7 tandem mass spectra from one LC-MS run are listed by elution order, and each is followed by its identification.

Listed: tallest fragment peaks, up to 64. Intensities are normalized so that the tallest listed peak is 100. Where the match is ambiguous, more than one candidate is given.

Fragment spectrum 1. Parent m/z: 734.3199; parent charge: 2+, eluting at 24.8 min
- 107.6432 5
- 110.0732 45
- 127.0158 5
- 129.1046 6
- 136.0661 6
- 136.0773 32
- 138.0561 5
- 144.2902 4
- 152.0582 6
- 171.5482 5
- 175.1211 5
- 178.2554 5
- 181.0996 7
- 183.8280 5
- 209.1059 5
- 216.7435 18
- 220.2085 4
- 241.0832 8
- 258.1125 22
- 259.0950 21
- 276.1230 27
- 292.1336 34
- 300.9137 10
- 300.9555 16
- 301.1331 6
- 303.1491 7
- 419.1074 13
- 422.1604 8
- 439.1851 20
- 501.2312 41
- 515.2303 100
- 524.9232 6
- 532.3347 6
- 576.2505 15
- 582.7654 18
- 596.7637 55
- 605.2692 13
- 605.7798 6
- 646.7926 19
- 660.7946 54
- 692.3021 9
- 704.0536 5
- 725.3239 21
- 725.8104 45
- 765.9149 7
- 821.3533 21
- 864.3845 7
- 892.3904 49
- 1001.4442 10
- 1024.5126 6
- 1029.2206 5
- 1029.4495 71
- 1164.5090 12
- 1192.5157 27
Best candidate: YRDQEEAHYQE
Est. probability: 0.99
Mass error: +12.9 ppm
Species: Carnobacterium divergens
Neutral mass: 1466.625 Da
Residues whose order the peaks leave open: Y1-E5
Ion assignments:
- 107.6432 5 <?>
- 110.0732 45 <immonium H>
- 127.0158 5 <?>
- 129.1046 6 <?>
- 136.0661 6 <?>
- 136.0773 32 <immonium Y>
- 138.0561 5 <?>
- 144.2902 4 <?>
- 152.0582 6 <?>
- 171.5482 5 <?>
- 175.1211 5 <?>
- 178.2554 5 <?>
- 181.0996 7 <?>
- 183.8280 5 <?>
- 209.1059 5 <internal-AH>
- 216.7435 18 <?>
- 220.2085 4 <?>
- 241.0832 8 <?>
- 258.1125 22 <y2-18>
- 259.0950 21 <y2-17>
- 276.1230 27 <y2>
- 292.1336 34 <internal-YQ>
- 300.9137 10 <?>
- 300.9555 16 <?>
- 301.1331 6 <internal-HY>
- 303.1491 7 <b2-17>
- 419.1074 13 <?>
- 422.1604 8 <y3-17>
- 439.1851 20 <y3>
- 501.2312 41 <?>
- 515.2303 100 <b8^2+>
- 524.9232 6 <?>
- 532.3347 6 <?>
- 576.2505 15 <y4>
- 582.7654 18 <?>
- 596.7637 55 <b9^2+>
- 605.2692 13 <?>
- 605.7798 6 <?>
- 646.7926 19 <?>
- 660.7946 54 <b10^2+>
- 692.3021 9 <b5>
- 704.0536 5 <?>
- 725.3239 21 <precursor-18^2+>
- 725.8104 45 <precursor-17^2+>
- 765.9149 7 <?>
- 821.3533 21 <b6>
- 864.3845 7 <?>
- 892.3904 49 <b7>
- 1001.4442 10 <?>
- 1024.5126 6 <?>
- 1029.2206 5 <?>
- 1029.4495 71 <b8>
- 1164.5090 12 <?>
- 1192.5157 27 <b9>

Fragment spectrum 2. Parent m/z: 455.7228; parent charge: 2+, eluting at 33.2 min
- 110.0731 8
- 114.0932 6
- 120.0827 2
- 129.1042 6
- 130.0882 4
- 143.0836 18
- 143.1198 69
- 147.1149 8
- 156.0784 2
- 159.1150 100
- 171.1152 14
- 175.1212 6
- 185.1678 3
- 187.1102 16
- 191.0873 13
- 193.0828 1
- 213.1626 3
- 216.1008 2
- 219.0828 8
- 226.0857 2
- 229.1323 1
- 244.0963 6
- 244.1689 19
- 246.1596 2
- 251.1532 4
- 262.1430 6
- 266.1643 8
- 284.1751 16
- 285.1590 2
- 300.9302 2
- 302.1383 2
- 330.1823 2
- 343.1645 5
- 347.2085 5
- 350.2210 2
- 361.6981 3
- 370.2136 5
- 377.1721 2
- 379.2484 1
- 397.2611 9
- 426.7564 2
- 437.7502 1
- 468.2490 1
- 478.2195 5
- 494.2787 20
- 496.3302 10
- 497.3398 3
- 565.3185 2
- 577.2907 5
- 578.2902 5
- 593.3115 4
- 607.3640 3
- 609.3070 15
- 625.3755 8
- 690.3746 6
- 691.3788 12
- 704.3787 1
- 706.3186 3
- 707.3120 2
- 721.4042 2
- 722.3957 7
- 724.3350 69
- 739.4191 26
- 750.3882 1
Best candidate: SVDDFTAR
Est. probability: 0.99
Mass error: +13.0 ppm
Neutral mass: 909.431 Da
Residues whose order the peaks leave open: S1-V2
Ion assignments:
- 110.0731 8 <?>
- 114.0932 6 <?>
- 120.0827 2 <immonium F>
- 129.1042 6 <?>
- 130.0882 4 <?>
- 143.0836 18 <?>
- 143.1198 69 <?>
- 147.1149 8 <?>
- 156.0784 2 <?>
- 159.1150 100 <a2>
- 171.1152 14 <?>
- 175.1212 6 <y1>
- 185.1678 3 <?>
- 187.1102 16 <b2>
- 191.0873 13 <?>
- 193.0828 1 <?>
- 213.1626 3 <?>
- 216.1008 2 <?>
- 219.0828 8 <?>
- 226.0857 2 <?>
- 229.1323 1 <y2-17>
- 244.0963 6 <?>
- 244.1689 19 <?>
- 246.1596 2 <y2>
- 251.1532 4 <?>
- 262.1430 6 <?>
- 266.1643 8 <?>
- 284.1751 16 <?>
- 285.1590 2 <?>
- 300.9302 2 <?>
- 302.1383 2 <b3>
- 330.1823 2 <y3-17>
- 343.1645 5 <?>
- 347.2085 5 <y3>
- 350.2210 2 <?>
- 361.6981 3 <?>
- 370.2136 5 <?>
- 377.1721 2 <?>
- 379.2484 1 <?>
- 397.2611 9 <?>
- 426.7564 2 <?>
- 437.7502 1 <?>
- 468.2490 1 <?>
- 478.2195 5 <?>
- 494.2787 20 <y4>
- 496.3302 10 <?>
- 497.3398 3 <?>
- 565.3185 2 <?>
- 577.2907 5 <?>
- 578.2902 5 <?>
- 593.3115 4 <?>
- 607.3640 3 <?>
- 609.3070 15 <y5>
- 625.3755 8 <?>
- 690.3746 6 <?>
- 691.3788 12 <?>
- 704.3787 1 <?>
- 706.3186 3 <y6-18>
- 707.3120 2 <y6-17>
- 721.4042 2 <?>
- 722.3957 7 <?>
- 724.3350 69 <y6>
- 739.4191 26 <?>
- 750.3882 1 <?>
Probably co-isolated: SMLVTDDK, 2+, precursor 454.73. Ions: y1 147.11, b2 219.08, y2 262.14, y3 377.17, y4 478.22, y5 577.29, y6 690.37

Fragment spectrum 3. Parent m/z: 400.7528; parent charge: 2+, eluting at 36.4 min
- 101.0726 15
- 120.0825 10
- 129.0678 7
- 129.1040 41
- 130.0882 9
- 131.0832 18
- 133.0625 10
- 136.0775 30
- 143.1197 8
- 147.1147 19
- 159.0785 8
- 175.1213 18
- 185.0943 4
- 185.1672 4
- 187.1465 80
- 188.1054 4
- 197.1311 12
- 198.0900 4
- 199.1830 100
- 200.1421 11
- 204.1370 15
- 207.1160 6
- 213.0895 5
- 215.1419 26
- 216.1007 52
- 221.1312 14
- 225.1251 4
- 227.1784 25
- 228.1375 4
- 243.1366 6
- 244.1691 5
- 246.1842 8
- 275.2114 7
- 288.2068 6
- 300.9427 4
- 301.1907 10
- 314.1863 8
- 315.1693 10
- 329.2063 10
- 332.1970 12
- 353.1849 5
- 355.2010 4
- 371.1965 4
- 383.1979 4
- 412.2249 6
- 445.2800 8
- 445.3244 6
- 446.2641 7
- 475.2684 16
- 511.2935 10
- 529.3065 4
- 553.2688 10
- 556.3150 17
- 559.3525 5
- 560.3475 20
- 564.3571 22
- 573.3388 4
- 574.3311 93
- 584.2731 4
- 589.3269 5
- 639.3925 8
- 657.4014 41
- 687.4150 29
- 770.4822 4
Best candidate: LIELQGK
Est. probability: 0.99
Mass error: +13.3 ppm
Neutral mass: 799.491 Da
Residues whose order the peaks leave open: none
Ion assignments:
- 101.0726 15 <immonium Q>
- 120.0825 10 <?>
- 129.0678 7 <?>
- 129.1040 41 <y1-18>
- 130.0882 9 <y1-17>
- 131.0832 18 <?>
- 133.0625 10 <?>
- 136.0775 30 <?>
- 143.1197 8 <?>
- 147.1147 19 <y1>
- 159.0785 8 <?>
- 175.1213 18 <?>
- 185.0943 4 <?>
- 185.1672 4 <?>
- 187.1465 80 <?>
- 188.1054 4 <?>
- 197.1311 12 <?>
- 198.0900 4 <?>
- 199.1830 100 <a2>
- 200.1421 11 <?>
- 204.1370 15 <y2>
- 207.1160 6 <?>
- 213.0895 5 <?>
- 215.1419 26 <?>
- 216.1007 52 <?>
- 221.1312 14 <?>
- 225.1251 4 <?>
- 227.1784 25 <b2>
- 228.1375 4 <?>
- 243.1366 6 <?>
- 244.1691 5 <?>
- 246.1842 8 <?>
- 275.2114 7 <?>
- 288.2068 6 <?>
- 300.9427 4 <?>
- 301.1907 10 <?>
- 314.1863 8 <y3-18>
- 315.1693 10 <y3-17>
- 329.2063 10 <?>
- 332.1970 12 <y3>
- 353.1849 5 <internal-ELQ-18>
- 355.2010 4 <?>
- 371.1965 4 <internal-ELQ>
- 383.1979 4 <?>
- 412.2249 6 <?>
- 445.2800 8 <y4>
- 445.3244 6 <?>
- 446.2641 7 <?>
- 475.2684 16 <?>
- 511.2935 10 <?>
- 529.3065 4 <?>
- 553.2688 10 <?>
- 556.3150 17 <y5-18>
- 559.3525 5 <?>
- 560.3475 20 <?>
- 564.3571 22 <?>
- 573.3388 4 <?>
- 574.3311 93 <y5>
- 584.2731 4 <?>
- 589.3269 5 <?>
- 639.3925 8 <?>
- 657.4014 41 <?>
- 687.4150 29 <y6>
- 770.4822 4 <?>

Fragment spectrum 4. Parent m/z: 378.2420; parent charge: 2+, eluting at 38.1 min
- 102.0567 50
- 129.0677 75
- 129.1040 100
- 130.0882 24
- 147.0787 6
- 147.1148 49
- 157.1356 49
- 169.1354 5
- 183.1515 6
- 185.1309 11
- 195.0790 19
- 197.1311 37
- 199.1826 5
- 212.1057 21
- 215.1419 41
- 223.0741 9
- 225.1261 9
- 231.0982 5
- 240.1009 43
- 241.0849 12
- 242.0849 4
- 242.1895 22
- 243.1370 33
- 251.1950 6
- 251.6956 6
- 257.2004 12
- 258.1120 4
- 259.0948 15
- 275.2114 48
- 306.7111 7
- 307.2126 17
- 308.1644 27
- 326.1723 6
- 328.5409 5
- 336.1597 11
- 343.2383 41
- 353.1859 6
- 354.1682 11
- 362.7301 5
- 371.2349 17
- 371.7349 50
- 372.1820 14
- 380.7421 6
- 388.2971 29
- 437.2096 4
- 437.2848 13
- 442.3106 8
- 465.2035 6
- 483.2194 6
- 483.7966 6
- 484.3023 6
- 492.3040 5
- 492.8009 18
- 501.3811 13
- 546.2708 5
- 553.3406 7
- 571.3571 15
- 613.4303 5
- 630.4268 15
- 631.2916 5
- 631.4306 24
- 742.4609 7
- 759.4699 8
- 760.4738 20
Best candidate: ALEVPVK
Est. probability: 0.90
Mass error: +14.0 ppm
Neutral mass: 754.469 Da
Residues whose order the peaks leave open: A1-L2, P5-V6
Ion assignments:
- 102.0567 50 <?>
- 129.0677 75 <?>
- 129.1040 100 <?>
- 130.0882 24 <y1-17>
- 147.0787 6 <?>
- 147.1148 49 <y1>
- 157.1356 49 <a2>
- 169.1354 5 <?>
- 183.1515 6 <?>
- 185.1309 11 <b2>
- 195.0790 19 <?>
- 197.1311 37 <?>
- 199.1826 5 <?>
- 212.1057 21 <?>
- 215.1419 41 <?>
- 223.0741 9 <?>
- 225.1261 9 <?>
- 231.0982 5 <?>
- 240.1009 43 <?>
- 241.0849 12 <?>
- 242.0849 4 <?>
- 242.1895 22 <?>
- 243.1370 33 <?>
- 251.1950 6 <?>
- 251.6956 6 <?>
- 257.2004 12 <?>
- 258.1120 4 <?>
- 259.0948 15 <?>
- 275.2114 48 <?>
- 306.7111 7 <?>
- 307.2126 17 <?>
- 308.1644 27 <?>
- 326.1723 6 <?>
- 328.5409 5 <?>
- 336.1597 11 <?>
- 343.2383 41 <y3>
- 353.1859 6 <?>
- 354.1682 11 <?>
- 362.7301 5 <?>
- 371.2349 17 <?>
- 371.7349 50 <?>
- 372.1820 14 <?>
- 380.7421 6 <?>
- 388.2971 29 <?>
- 437.2096 4 <?>
- 437.2848 13 <?>
- 442.3106 8 <y4>
- 465.2035 6 <?>
- 483.2194 6 <?>
- 483.7966 6 <?>
- 484.3023 6 <?>
- 492.3040 5 <?>
- 492.8009 18 <?>
- 501.3811 13 <?>
- 546.2708 5 <?>
- 553.3406 7 <y5-18>
- 571.3571 15 <?>
- 613.4303 5 <?>
- 630.4268 15 <?>
- 631.2916 5 <?>
- 631.4306 24 <?>
- 742.4609 7 <?>
- 759.4699 8 <?>
- 760.4738 20 <?>

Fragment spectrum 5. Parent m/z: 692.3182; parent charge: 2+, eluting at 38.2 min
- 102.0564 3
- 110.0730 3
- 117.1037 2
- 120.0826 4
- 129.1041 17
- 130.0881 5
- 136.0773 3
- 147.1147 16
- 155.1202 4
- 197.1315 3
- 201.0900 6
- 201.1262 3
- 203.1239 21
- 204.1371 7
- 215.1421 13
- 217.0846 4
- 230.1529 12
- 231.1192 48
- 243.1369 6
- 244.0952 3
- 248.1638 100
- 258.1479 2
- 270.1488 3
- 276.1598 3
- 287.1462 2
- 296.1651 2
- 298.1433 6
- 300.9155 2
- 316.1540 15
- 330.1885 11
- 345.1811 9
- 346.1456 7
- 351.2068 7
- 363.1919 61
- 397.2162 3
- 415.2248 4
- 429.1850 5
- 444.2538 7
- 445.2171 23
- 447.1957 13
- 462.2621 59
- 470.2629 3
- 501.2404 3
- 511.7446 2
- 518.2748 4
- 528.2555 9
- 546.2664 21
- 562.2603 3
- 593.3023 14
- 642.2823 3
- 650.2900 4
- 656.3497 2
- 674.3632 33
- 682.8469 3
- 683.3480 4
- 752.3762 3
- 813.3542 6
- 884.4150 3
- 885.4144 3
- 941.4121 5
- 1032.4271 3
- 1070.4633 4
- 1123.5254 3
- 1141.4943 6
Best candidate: ELAEQYNMEEK
Est. probability: 0.90
Mass error: +14.0 ppm
Neutral mass: 1382.622 Da
Residues whose order the peaks leave open: E1-L2, N7-E9
Ion assignments:
- 102.0564 3 <a1>
- 110.0730 3 <?>
- 117.1037 2 <?>
- 120.0826 4 <?>
- 129.1041 17 <y1-18>
- 130.0881 5 <y1-17>
- 136.0773 3 <immonium Y>
- 147.1147 16 <y1>
- 155.1202 4 <?>
- 197.1315 3 <?>
- 201.0900 6 <?>
- 201.1262 3 <?>
- 203.1239 21 <?>
- 204.1371 7 <?>
- 215.1421 13 <a2>
- 217.0846 4 <?>
- 230.1529 12 <?>
- 231.1192 48 <?>
- 243.1369 6 <b2>
- 244.0952 3 <?>
- 248.1638 100 <?>
- 258.1479 2 <y2-18>
- 270.1488 3 <?>
- 276.1598 3 <y2>
- 287.1462 2 <?>
- 296.1651 2 <b3-18>
- 298.1433 6 <?>
- 300.9155 2 <?>
- 316.1540 15 <?>
- 330.1885 11 <?>
- 345.1811 9 <?>
- 346.1456 7 <?>
- 351.2068 7 <?>
- 363.1919 61 <?>
- 397.2162 3 <?>
- 415.2248 4 <?>
- 429.1850 5 <?>
- 444.2538 7 <?>
- 445.2171 23 <?>
- 447.1957 13 <?>
- 462.2621 59 <?>
- 470.2629 3 <?>
- 501.2404 3 <?>
- 511.7446 2 <?>
- 518.2748 4 <?>
- 528.2555 9 <?>
- 546.2664 21 <?>
- 562.2603 3 <?>
- 593.3023 14 <?>
- 642.2823 3 <?>
- 650.2900 4 <y5>
- 656.3497 2 <?>
- 674.3632 33 <?>
- 682.8469 3 <?>
- 683.3480 4 <?>
- 752.3762 3 <?>
- 813.3542 6 <y6>
- 884.4150 3 <?>
- 885.4144 3 <?>
- 941.4121 5 <y7>
- 1032.4271 3 <?>
- 1070.4633 4 <y8>
- 1123.5254 3 <?>
- 1141.4943 6 <y9>

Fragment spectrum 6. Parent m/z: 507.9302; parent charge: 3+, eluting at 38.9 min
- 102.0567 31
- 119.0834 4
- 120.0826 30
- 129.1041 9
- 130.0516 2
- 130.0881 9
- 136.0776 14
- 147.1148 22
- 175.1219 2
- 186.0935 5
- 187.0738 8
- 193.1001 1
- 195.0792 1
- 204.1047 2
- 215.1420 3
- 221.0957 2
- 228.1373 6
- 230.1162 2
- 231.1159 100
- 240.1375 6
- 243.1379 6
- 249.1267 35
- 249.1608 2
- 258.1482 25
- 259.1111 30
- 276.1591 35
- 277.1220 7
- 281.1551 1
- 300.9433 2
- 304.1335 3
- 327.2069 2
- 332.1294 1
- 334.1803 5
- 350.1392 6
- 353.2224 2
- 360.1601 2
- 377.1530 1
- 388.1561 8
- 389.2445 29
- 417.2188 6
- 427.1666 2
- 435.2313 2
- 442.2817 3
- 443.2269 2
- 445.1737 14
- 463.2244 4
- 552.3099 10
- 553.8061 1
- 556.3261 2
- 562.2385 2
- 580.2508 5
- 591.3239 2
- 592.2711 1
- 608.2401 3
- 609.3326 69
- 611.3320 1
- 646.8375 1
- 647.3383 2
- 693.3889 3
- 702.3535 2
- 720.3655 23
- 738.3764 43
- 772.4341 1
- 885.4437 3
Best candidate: TQADLNWHNPAVR
Est. probability: 0.90
Mass error: +13.4 ppm
Species: Carnobacterium divergens
Neutral mass: 1520.769 Da
Residues whose order the peaks leave open: T1-Q2, A3-D4, L5-W7, P10-V12
Ion assignments:
- 102.0567 31 <?>
- 119.0834 4 <?>
- 120.0826 30 <?>
- 129.1041 9 <?>
- 130.0516 2 <?>
- 130.0881 9 <?>
- 136.0776 14 <?>
- 147.1148 22 <?>
- 175.1219 2 <y1>
- 186.0935 5 <?>
- 187.0738 8 <?>
- 193.1001 1 <?>
- 195.0792 1 <?>
- 204.1047 2 <?>
- 215.1420 3 <?>
- 221.0957 2 <?>
- 228.1373 6 <?>
- 230.1162 2 <b2>
- 231.1159 100 <?>
- 240.1375 6 <?>
- 243.1379 6 <?>
- 249.1267 35 <?>
- 249.1608 2 <?>
- 258.1482 25 <?>
- 259.1111 30 <?>
- 276.1591 35 <?>
- 277.1220 7 <?>
- 281.1551 1 <?>
- 300.9433 2 <?>
- 304.1335 3 <?>
- 327.2069 2 <?>
- 332.1294 1 <?>
- 334.1803 5 <?>
- 350.1392 6 <?>
- 353.2224 2 <?>
- 360.1601 2 <?>
- 377.1530 1 <?>
- 388.1561 8 <?>
- 389.2445 29 <?>
- 417.2188 6 <?>
- 427.1666 2 <?>
- 435.2313 2 <?>
- 442.2817 3 <y4>
- 443.2269 2 <?>
- 445.1737 14 <?>
- 463.2244 4 <?>
- 552.3099 10 <?>
- 553.8061 1 <y9^2+>
- 556.3261 2 <y5>
- 562.2385 2 <?>
- 580.2508 5 <?>
- 591.3239 2 <?>
- 592.2711 1 <?>
- 608.2401 3 <?>
- 609.3326 69 <?>
- 611.3320 1 <?>
- 646.8375 1 <y11^2+>
- 647.3383 2 <y11^2+ 13C>
- 693.3889 3 <y6>
- 702.3535 2 <y12-17^2+>
- 720.3655 23 <?>
- 738.3764 43 <?>
- 772.4341 1 <?>
- 885.4437 3 <?>

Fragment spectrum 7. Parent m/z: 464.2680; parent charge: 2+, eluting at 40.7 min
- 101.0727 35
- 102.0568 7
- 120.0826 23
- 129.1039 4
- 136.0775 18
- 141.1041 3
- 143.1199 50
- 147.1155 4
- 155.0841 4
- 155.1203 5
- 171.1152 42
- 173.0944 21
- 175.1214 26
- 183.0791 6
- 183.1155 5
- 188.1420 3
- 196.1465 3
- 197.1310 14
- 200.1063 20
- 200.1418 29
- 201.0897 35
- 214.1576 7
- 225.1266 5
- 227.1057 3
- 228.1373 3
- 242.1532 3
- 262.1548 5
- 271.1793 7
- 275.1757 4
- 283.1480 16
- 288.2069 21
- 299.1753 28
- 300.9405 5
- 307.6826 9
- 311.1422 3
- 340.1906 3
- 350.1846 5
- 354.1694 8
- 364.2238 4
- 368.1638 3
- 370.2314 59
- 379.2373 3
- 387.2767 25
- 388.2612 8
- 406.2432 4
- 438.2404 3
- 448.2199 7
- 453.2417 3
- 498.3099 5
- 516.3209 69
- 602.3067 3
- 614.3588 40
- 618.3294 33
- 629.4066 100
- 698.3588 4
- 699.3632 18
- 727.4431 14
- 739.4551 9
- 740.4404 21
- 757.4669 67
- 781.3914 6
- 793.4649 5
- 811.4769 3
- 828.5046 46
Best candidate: AELPELGAK
Est. probability: 0.90
Mass error: +15.2 ppm
Species: Carnobacterium divergens
Neutral mass: 926.521 Da
Residues whose order the peaks leave open: A1-E2, P4-E5, G7-A8
Ion assignments:
- 101.0727 35 <?>
- 102.0568 7 <immonium E>
- 120.0826 23 <?>
- 129.1039 4 <y1-18>
- 136.0775 18 <?>
- 141.1041 3 <?>
- 143.1199 50 <?>
- 147.1155 4 <y1>
- 155.0841 4 <?>
- 155.1203 5 <?>
- 171.1152 42 <?>
- 173.0944 21 <a2>
- 175.1214 26 <?>
- 183.0791 6 <b2-18>
- 183.1155 5 <?>
- 188.1420 3 <?>
- 196.1465 3 <?>
- 197.1310 14 <?>
- 200.1063 20 <?>
- 200.1418 29 <y2-18>
- 201.0897 35 <b2>
- 214.1576 7 <?>
- 225.1266 5 <?>
- 227.1057 3 <?>
- 228.1373 3 <?>
- 242.1532 3 <?>
- 262.1548 5 <?>
- 271.1793 7 <?>
- 275.1757 4 <y3>
- 283.1480 16 <?>
- 288.2069 21 <?>
- 299.1753 28 <?>
- 300.9405 5 <?>
- 307.6826 9 <y6^2+>
- 311.1422 3 <?>
- 340.1906 3 <?>
- 350.1846 5 <?>
- 354.1694 8 <?>
- 364.2238 4 <y7^2+>
- 368.1638 3 <?>
- 370.2314 59 <?>
- 379.2373 3 <?>
- 387.2767 25 <?>
- 388.2612 8 <y4>
- 406.2432 4 <?>
- 438.2404 3 <?>
- 448.2199 7 <?>
- 453.2417 3 <?>
- 498.3099 5 <?>
- 516.3209 69 <?>
- 602.3067 3 <?>
- 614.3588 40 <y6>
- 618.3294 33 <?>
- 629.4066 100 <?>
- 698.3588 4 <?>
- 699.3632 18 <?>
- 727.4431 14 <y7>
- 739.4551 9 <?>
- 740.4404 21 <?>
- 757.4669 67 <?>
- 781.3914 6 <?>
- 793.4649 5 <?>
- 811.4769 3 <?>
- 828.5046 46 <?>
Probably co-isolated: VAQIEVIR, 2+, precursor 464.29. Ions: b2 171.12, y1 175.12, y2 288.21, b3 299.18, y3 387.28, y4 516.32, y5 629.41, y6 757.47, y7 828.50

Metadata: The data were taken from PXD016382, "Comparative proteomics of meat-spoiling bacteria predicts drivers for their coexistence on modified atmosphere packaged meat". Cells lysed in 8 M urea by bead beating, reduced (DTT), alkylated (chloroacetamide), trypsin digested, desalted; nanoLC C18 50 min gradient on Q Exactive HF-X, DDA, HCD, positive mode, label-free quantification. The sample: material: bacterial cells; medium: meat simulation medium; time: exponential growth phase. Digest: trypsin. Spectra were acquired by HCD fragmentation; the instrument was Q Exactive HF-X.